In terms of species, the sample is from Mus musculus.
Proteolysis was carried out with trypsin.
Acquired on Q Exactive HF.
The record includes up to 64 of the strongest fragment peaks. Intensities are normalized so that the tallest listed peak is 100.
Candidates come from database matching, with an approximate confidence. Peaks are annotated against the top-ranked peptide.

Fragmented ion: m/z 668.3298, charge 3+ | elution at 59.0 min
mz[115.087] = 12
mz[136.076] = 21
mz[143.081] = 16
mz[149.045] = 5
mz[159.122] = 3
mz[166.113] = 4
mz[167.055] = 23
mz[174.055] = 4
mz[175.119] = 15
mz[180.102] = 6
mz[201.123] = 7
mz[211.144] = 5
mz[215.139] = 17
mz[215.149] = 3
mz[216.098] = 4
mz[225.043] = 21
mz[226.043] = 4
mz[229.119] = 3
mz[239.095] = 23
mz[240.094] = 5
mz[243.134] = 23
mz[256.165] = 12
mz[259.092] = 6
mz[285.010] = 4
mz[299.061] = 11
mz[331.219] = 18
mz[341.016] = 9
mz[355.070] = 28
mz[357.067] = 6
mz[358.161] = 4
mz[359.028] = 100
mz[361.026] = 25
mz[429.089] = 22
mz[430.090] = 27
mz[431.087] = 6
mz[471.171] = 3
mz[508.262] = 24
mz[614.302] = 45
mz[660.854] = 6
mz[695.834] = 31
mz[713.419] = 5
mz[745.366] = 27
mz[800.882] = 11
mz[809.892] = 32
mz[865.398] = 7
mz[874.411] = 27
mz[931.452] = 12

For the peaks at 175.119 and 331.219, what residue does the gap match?
The gap is 156.100, which matches arginine (R), residue mass 156.101.

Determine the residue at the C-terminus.
Arginine, symbol R.

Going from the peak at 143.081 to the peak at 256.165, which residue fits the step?
The difference is 113.084, which corresponds to leucine or isoleucine (L/I), residue mass 113.084.

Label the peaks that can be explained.
a2: 115.09
immonium Y: 136.08
b2: 143.08
y2²⁺: 166.11
y1: 175.12
internal EV-CO: 201.12
internal LT: 215.14
internal EV: 229.12
internal LE: 243.13
b3: 256.17
internal EE: 259.09
y2: 331.22
internal EEV: 358.16
internal PEEN(+0.98): 471.17
y8²⁺: 508.26
y10²⁺: 614.30
y11²⁺: 695.83
y12²⁺: 745.37
y13-H2O²⁺: 800.88
y13²⁺: 809.89
y14-H2O²⁺: 865.40
y14²⁺: 874.41

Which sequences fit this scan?
AALEEVYPDLTPEEN(+0.98)RR
Match confidence: near certain, 98%
Other candidates: none close

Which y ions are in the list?
y1, y2, y8, y10, y11, y12, y13 and y14.

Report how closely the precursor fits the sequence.
m/z (calc) = 668.3287; error = +1.6 ppm.